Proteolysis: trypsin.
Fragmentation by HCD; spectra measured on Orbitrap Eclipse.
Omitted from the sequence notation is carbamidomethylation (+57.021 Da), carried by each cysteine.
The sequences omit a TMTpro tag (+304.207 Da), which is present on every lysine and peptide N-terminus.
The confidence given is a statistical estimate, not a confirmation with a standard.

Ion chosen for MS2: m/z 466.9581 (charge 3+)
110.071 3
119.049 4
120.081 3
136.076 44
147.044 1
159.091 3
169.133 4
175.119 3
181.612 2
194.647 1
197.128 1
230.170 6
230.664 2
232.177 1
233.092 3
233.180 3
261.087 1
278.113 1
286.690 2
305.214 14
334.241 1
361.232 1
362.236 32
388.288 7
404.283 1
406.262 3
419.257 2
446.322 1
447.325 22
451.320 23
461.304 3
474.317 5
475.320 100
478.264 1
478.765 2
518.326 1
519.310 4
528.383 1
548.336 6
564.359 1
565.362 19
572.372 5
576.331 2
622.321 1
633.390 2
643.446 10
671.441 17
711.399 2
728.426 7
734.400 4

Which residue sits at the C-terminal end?
Lysine, i.e. K.

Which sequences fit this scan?
GLPVYNK
Assignment confidence: near certain, 99%

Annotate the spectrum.
y(1) +K 451.32
y(2) +N 565.36
y(3) +Y 728.43
b(1) +G 362.24
b(2) +L 475.32
b(3) +P 572.37
b(4) +V 671.44
y(2)-NH3 548.34
y(3)-NH3 711.40
a(1) 334.24
a(2) 447.33
a(4) 643.45
int. PV-CO 169.13
int. PV 197.13
int. YN 278.11
immonium Y 136.08
intact tag 305.21